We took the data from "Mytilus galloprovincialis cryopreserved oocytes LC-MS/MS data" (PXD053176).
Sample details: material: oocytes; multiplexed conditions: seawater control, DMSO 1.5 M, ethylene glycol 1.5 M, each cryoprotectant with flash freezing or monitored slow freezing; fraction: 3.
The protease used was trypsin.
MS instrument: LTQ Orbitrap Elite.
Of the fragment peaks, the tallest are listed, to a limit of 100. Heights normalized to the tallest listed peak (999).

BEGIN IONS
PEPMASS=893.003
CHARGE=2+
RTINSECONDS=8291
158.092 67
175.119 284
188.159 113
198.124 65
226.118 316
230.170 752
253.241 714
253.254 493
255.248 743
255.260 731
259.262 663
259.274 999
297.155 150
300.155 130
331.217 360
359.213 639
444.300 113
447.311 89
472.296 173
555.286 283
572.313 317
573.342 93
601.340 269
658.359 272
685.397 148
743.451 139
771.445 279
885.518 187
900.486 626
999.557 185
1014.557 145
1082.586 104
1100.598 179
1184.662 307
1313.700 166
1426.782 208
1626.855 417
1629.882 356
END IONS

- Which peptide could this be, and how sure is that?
  [+229.1629]-ELEGLEVTLPQATR
Conf.: very high

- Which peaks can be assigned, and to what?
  {"175.119": "y1 +R", "572.313": "y5", "685.397": "y6 +L", "885.518": "y8 +VT", "1014.557": "y9 +E", "1184.662": "y11 +GL", "1313.700": "y12 +E", "1426.782": "y13 +L", "359.213": "b1 +[+229.1629]-E", "472.296": "b2 +L", "601.340": "b3 +E", "658.359": "b4 +G", "771.445": "b5 +L", "900.486": "b6 +E", "999.557": "b7 +V", "1100.598": "b8 +T", "158.092": "y1-NH3", "555.286": "y5-NH3", "1082.586": "b8-H2O", "331.217": "a1", "444.300": "a2", "573.342": "a3", "743.451": "a5", "198.124": "int(PQ-CO)", "226.118": "int(PQ)", "297.155": "int(PQA)", "300.155": "int(LEG)", "230.170": "whole tag"}